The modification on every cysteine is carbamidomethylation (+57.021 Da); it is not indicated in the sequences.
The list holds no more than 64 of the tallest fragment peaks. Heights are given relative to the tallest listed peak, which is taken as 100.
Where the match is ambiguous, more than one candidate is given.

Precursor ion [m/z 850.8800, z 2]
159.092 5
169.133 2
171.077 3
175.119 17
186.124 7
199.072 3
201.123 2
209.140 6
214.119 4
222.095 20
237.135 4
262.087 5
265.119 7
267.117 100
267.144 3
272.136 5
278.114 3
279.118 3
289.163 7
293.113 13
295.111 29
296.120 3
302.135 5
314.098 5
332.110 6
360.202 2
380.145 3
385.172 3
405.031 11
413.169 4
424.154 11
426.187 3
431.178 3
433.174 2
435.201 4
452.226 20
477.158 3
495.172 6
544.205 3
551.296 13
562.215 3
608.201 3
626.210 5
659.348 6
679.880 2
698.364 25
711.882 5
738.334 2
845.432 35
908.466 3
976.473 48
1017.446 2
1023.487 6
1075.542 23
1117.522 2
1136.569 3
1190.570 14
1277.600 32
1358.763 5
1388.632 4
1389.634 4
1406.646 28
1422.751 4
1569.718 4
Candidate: MYESDVMFFVYNR
How sure: 0.99
Competing matches: none
Precursor mass error: +4.7 ppm | Explained intensity: 78% | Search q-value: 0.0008 | Termini: one end was not made by the enzyme | Residues the ladder does not order: none
Fragment matches: 175.119 y1, 289.163 y2, 452.226 y3, 551.296 y4, 698.364 y5, 845.432 y6, 976.473 y7, 1075.542 y8, 1190.570 y9, 1277.600 y10, 1406.646 y11, 1569.718 y12, 295.111 b2, 424.154 b3, 626.210 b5, 272.136 y2-NH3, 435.201 y3-NH3, 1388.632 y11-H2O, 608.201 b5-H2O, 267.117 a2, 265.119 int. YE-CO, 278.114 int. YN, 279.118 int. MF, 293.113 int. YE, 302.135 int. SDV, 314.098 int. ESD-H2O, 332.110 int. ESD, 380.145 int. YES, 426.187 int. MFF, 431.178 int. ESDV, 433.174 int. SDVM, 495.172 int. YESD, 1389.634 y11-H2O iso1

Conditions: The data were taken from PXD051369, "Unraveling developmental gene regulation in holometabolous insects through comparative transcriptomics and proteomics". Sample origin: Bombyx mori. Digestion enzyme: trypsin. Spectra were acquired by HCD fragmentation; the instrument was Orbitrap Exploris 480.